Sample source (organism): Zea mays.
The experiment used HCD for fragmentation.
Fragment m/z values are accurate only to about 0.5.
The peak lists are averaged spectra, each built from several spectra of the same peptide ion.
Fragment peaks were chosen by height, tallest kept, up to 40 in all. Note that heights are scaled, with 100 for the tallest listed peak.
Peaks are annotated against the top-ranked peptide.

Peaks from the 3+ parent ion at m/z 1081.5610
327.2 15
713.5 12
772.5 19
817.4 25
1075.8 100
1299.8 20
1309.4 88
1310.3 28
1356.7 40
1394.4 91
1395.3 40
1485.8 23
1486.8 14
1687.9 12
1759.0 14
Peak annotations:
817.4  y8
1299.8  y13
1356.7  y14 +G
1485.8  y15 +E
1687.9  y17 +AM
1759.0  y18 +A
1309.4  y27^2
1394.4  y29^2 +GI
713.5  a7
772.5  y24-H2O^3 or y24-NH3^3
1075.8  precursor-H2O^3
1486.8  y15+i
Putative IDs: {"EKVVGIDLGTTNSAVAAMEGGKPTVVTNAEGAR": "90%"}
Modifications: none | Calculated mass: 3241.6613 Da | Matched intensity: 85%